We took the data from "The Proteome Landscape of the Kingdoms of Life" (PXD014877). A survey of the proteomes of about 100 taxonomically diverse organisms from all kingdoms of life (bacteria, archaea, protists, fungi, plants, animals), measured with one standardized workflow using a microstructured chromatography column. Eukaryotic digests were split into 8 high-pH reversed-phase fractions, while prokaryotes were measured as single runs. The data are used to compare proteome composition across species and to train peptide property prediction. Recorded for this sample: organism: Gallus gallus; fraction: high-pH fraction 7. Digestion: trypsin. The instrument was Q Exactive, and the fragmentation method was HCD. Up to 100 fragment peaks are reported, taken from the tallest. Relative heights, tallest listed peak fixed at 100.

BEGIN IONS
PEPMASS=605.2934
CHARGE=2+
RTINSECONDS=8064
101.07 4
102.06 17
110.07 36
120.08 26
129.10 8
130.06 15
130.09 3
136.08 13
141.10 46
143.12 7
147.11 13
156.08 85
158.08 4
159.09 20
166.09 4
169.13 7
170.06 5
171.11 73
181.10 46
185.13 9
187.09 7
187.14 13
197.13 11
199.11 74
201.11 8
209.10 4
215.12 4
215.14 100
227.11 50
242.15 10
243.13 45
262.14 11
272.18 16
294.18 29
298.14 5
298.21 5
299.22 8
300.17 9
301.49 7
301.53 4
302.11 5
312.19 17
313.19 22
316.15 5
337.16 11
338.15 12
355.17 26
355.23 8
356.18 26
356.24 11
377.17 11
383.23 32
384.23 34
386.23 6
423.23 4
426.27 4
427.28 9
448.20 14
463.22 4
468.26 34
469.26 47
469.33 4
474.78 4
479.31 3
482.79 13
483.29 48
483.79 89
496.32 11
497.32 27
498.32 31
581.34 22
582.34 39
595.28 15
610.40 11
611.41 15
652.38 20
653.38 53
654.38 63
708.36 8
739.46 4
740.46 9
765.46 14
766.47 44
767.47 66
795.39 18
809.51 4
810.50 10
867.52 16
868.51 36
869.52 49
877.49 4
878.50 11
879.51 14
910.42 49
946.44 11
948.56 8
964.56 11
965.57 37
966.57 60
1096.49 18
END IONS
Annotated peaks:
| m/z | ion |
|---|---|
| 147.11 | y1+ +K |
| 262.14 | y2+ +D |
| 377.17 | y3+ +D |
| 448.20 | y4+ +A |
| 595.28 | y5+ +F |
| 298.14 | y5++ |
| 708.36 | y6+ +L |
| 795.39 | y7+ +S |
| 910.42 | y8+ +D |
| 1096.49 | y9+ +W |
| 300.17 | b2+ +IW |
| 129.10 | y1-H2O+ |
| 130.09 | y1-NH3+ |
| 272.18 | a2+ |
| 120.08 | imm(F) |
| 159.09 | imm(W) |
Peptide matches:
1. IWDSLFADDK 0.90
Mass error: +0.7 ppm | Measured neutral mass: 1208.572 Da | Residues whose order the peaks leave open: none